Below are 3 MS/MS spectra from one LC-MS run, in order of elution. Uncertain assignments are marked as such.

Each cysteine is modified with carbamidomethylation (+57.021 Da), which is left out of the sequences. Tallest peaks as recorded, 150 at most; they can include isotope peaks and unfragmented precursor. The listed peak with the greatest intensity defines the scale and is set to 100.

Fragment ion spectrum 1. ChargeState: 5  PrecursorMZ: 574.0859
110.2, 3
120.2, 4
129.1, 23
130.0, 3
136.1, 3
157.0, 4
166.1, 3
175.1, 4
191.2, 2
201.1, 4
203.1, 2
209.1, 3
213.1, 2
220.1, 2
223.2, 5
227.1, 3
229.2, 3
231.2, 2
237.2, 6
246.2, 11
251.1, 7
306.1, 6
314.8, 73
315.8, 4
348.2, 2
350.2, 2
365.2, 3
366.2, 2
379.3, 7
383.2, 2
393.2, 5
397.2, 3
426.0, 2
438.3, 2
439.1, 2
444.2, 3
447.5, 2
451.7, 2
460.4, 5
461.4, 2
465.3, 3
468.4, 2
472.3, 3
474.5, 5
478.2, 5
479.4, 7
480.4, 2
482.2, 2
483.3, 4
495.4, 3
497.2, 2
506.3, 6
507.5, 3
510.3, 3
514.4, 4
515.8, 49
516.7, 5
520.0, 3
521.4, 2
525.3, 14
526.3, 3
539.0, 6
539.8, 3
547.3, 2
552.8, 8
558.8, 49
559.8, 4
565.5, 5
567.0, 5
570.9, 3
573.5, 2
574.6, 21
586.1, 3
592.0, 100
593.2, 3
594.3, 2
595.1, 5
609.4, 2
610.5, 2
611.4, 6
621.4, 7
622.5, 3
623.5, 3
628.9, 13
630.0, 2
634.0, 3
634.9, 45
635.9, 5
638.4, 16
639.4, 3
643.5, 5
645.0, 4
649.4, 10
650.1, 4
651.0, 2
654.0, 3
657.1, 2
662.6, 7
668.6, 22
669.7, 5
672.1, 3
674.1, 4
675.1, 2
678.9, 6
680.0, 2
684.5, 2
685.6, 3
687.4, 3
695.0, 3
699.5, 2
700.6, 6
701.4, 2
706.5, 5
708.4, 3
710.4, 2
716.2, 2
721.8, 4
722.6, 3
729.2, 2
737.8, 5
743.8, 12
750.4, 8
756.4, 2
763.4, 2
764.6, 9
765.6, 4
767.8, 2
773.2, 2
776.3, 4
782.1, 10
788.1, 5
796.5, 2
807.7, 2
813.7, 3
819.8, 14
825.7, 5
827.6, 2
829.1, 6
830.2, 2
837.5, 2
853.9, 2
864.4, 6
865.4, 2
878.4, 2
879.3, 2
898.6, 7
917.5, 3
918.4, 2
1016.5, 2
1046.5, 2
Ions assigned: 175.1 (y1 +R) | 246.2 (y2 +A) | 314.8 (y5(2+) +PRE) | 525.3 (y8(2+) +YEE) | 638.4 (y10(2+) +PE) | 515.8 (y12(3+) +LR) | 558.8 (y13(3+) +E) | 592.0 (y14(3+) +V) | 634.9 (y15(3+) +E) | 668.6 (y16(3+) +T) | 393.2 (b4) | 506.3 (b5 +I) | 621.4 (b6 +D) | 750.4 (b7 +E) | 864.4 (b8 +N) | 552.8 (y13-H2O(3+)) | 628.9 (y15-H2O(3+)) | 129.1 (a2) | 743.8 (y18-H2O(3+) or y18-NH3(3+)) | 782.1 (y19-H2O(3+) or y19-NH3(3+)) | 136.1 (imm. Y) | 622.5 (b6 M+1) | 865.4 (b8 M+1)
Match: GVVHIDENTEVELRPEYEEPREAR
Match confidence: 98%
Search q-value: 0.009

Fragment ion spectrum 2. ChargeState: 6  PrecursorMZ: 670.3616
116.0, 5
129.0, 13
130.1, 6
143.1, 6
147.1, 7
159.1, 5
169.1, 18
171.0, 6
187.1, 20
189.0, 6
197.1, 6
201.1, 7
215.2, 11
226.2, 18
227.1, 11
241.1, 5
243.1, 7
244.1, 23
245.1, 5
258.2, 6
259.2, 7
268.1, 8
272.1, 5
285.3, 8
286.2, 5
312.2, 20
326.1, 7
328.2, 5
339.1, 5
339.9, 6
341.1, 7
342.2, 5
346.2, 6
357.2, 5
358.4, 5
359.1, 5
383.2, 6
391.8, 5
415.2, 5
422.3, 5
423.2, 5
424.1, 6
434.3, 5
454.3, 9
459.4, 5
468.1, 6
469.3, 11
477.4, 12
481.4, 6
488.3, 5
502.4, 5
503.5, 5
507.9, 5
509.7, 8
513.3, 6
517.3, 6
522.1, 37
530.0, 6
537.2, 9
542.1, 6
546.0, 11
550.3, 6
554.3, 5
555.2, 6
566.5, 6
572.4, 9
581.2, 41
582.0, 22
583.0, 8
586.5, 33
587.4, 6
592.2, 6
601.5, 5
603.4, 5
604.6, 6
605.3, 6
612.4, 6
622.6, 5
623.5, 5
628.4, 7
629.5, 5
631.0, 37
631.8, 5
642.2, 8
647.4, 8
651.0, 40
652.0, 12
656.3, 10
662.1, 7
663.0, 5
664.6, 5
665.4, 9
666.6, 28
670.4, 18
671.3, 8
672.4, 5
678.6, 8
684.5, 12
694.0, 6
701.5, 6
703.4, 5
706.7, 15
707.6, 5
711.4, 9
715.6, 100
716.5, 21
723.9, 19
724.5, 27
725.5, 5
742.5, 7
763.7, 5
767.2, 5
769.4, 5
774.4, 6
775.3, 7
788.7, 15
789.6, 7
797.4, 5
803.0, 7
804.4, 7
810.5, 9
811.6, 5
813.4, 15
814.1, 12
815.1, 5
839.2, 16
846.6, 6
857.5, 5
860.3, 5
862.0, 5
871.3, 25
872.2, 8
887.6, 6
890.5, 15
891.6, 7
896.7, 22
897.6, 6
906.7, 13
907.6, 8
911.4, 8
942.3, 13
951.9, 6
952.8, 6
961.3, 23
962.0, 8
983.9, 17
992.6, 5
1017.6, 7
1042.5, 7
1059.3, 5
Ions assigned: no assignments
Match: no confident match

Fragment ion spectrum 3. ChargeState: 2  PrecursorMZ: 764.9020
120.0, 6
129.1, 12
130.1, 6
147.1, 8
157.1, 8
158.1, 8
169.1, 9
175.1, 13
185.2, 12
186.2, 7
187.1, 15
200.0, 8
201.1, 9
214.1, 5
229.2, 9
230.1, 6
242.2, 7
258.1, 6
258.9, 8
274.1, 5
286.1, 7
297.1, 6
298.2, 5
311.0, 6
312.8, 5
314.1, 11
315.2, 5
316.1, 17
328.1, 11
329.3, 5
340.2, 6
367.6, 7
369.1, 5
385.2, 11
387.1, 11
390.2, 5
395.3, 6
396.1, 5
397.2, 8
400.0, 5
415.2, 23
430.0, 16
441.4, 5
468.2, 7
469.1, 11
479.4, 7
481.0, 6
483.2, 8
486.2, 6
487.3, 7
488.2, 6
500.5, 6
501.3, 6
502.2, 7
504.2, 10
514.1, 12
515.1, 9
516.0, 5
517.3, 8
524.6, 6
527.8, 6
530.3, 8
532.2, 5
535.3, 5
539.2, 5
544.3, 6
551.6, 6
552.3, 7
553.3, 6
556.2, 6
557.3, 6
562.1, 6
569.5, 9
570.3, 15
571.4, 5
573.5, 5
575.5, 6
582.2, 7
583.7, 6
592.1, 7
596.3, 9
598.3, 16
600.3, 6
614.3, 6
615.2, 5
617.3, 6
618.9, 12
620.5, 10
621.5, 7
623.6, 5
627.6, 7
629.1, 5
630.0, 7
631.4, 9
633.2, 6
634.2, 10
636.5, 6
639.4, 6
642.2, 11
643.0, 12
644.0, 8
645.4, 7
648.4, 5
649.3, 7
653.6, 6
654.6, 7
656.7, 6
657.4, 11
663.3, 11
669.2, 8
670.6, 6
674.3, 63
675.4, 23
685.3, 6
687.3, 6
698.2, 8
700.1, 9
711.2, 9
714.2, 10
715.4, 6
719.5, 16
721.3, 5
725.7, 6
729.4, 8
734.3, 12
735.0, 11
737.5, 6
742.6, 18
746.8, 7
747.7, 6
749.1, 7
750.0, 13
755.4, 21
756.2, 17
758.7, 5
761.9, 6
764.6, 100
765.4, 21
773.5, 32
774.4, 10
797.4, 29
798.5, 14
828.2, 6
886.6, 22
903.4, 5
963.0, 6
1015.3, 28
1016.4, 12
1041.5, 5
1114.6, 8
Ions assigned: no assignments
Match: unknown

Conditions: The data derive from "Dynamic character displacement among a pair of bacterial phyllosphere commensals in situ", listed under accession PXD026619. The study's record names Rhizobium sp. Leaf68 and Sphingomonas sp. Leaf257. The digestion used trypsin. Peptides were fragmented with HCD and the spectra were recorded on Orbitrap Fusion. The fragment scans are low resolution (about ±0.5 m/z).